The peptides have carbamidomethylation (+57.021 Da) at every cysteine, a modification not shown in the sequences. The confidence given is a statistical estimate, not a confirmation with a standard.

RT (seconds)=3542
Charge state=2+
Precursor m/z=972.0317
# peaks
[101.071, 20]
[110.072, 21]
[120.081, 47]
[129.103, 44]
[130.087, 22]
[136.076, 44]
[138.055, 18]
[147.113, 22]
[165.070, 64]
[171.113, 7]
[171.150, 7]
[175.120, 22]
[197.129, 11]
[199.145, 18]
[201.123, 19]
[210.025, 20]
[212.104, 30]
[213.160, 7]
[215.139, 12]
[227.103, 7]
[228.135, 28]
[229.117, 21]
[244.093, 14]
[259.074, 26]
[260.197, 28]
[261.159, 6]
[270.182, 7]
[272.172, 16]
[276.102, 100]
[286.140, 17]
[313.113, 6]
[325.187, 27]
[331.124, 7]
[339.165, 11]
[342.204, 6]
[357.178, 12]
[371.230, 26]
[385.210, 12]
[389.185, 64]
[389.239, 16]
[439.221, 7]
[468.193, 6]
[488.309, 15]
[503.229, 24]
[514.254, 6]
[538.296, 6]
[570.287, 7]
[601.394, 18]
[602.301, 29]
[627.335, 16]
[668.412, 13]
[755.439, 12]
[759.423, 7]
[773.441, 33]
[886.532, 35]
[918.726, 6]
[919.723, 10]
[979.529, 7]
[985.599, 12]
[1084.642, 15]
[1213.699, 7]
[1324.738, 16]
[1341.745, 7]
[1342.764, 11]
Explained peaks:
- 101.071: imm Q
- 129.103: y1-H2O
- 130.087: y1-NH3
- 147.113: y1
- 171.113: int(LG)
- 171.150: int(VV-CO)
- 199.145: int(VV)
- 201.123: int(EV-CO)
- 212.104: b2-CH4SO
- 213.160: int(VL)
- 228.135: int(IN)
- 229.117: int(EV)
- 259.074: b2-NH3
- 260.197: y2
- 270.182: int(VLG)
- 276.102: b2
- 286.140: int(LGD)
- 325.187: b3-CH4SO
- 339.165: int(VQE-H2O)
- 342.204: int(LVE)
- 357.178: int(VQE)
- 371.230: y3-H2O
- 385.210: int(VLGD)
- 389.185: b3
- 389.239: y3
- 488.309: y4
- 503.229: b4
- 538.296: b5-CH4SO
- 601.394: y5
- 602.301: b5
- 755.439: y7-H2O
- 773.441: y7
- 886.532: y8
- 985.599: y9
- 1213.699: y11
- 1324.738: y12-NH3
- 1341.745: y12
Match: M[+15.9949]QINVQEVVLGDLVEIK - very high, 99%
Modified residues: oxidation on M1
Precursor mass error: +2.2 ppm
Explained intensity: 66%
Taxon: Homo sapiens
Stretches of unproven order: M1-Q2, E7-V8, G11-D12

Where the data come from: This one is from Homo sapiens. Digest: trypsin. Peptides were fragmented with HCD.